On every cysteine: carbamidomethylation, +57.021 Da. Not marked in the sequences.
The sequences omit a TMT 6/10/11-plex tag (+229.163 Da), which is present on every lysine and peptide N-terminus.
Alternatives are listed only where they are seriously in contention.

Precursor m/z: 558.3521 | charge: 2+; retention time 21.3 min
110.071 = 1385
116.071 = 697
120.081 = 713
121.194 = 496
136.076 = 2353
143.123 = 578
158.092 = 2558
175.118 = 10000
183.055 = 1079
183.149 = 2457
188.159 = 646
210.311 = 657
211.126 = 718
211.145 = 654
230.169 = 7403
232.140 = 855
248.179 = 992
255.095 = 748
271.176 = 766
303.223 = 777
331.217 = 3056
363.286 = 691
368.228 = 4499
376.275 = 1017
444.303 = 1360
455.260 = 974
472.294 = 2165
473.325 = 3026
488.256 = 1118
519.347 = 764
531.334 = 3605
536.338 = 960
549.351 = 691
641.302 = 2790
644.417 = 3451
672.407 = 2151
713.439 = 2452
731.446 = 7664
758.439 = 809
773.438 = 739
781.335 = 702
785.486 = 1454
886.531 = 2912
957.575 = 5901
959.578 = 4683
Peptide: TLSLSPLR
How sure: secure, 99%
Chemical formula: C47[13C]4H91N12[15N]O14
Calculated mass: 1114.6913 Da
Precursor error: -1.5 ppm
Bond coverage: 6 of 7
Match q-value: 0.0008
From protein: Phosphoribosylglycinamide synthetase (D0Y83_04945, A0A5P6N9L1)
Organism: Qipengyuania flava
Observed mass: 1114.690 Da
Order not fixed by the main ion series: P6-L7
What each peak is:
m/z 175.118: y1
m/z 672.407: y6
m/z 785.486: y7
m/z 331.217: b1
m/z 444.303: b2
m/z 531.334: b3
m/z 644.417: b4
m/z 731.446: b5
m/z 158.092: y1-NH3
m/z 271.176: y2-NH3
m/z 368.228: y3-NH3
m/z 455.260: y4-NH3
m/z 713.439: b5-H2O
m/z 303.223: a1
m/z 549.351: p-H2O 2+
m/z 183.149: internal PL-CO
m/z 211.145: internal PL
m/z 230.169: tag ion

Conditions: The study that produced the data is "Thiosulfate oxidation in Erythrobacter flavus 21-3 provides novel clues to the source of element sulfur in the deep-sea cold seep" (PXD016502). The sample was obtained from Qipengyuania flava. Sample conditions: strain: 21-3; genome: CP032228; material: cells; genotype: wild type; medium: 2216E marine broth in artificial seawater. Digest: trypsin. Data were collected with HCD fragmentation on Q Exactive Plus.